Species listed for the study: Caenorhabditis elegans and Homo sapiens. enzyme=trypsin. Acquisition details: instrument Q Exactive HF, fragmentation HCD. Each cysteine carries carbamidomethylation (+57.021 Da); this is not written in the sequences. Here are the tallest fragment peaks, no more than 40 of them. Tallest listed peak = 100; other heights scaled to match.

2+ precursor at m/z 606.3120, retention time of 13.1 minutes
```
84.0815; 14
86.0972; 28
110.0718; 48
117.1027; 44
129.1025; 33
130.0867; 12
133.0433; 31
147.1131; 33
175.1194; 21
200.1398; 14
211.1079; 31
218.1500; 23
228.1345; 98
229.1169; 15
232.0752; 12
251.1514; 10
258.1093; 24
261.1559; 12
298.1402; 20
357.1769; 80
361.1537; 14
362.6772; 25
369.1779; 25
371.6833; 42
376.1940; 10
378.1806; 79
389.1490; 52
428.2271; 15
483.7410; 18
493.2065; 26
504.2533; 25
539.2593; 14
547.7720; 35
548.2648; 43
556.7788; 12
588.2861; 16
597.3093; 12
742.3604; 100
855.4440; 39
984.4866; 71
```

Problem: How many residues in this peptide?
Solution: 10 residues in total.

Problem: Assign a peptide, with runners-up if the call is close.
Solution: VQEIHTQNSR (very strong, 99%)

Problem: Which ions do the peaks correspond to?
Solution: 175.1194 -> y1 +R; 376.1940 -> y3 +NS; 504.2533 -> y4 +Q; 742.3604 -> y6 +HT; 371.6833 -> y6^2; 855.4440 -> y7 +I; 428.2271 -> y7^2; 984.4866 -> y8 +E; 556.7788 -> y9^2 +Q; 228.1345 -> b2 +VQ; 357.1769 -> b3 +E; 362.6772 -> y6-H2O^2; 483.7410 -> y8-H2O^2; 547.7720 -> y9-H2O^2; 548.2648 -> y9-NH3^2; 211.1079 -> b2-NH3; 200.1398 -> a2; 597.3093 -> prec-H2O^2; 251.1514 -> internal-IH; 258.1093 -> internal-QE; 86.0972 -> L/I immonium; 110.0718 -> H immonium

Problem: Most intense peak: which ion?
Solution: m/z 742.3604 corresponds to y6, i.e. the last 6 residues (HTQNSR), charge 1+.

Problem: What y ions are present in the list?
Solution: y1, y3, y4, y6, y7, y8 and y9.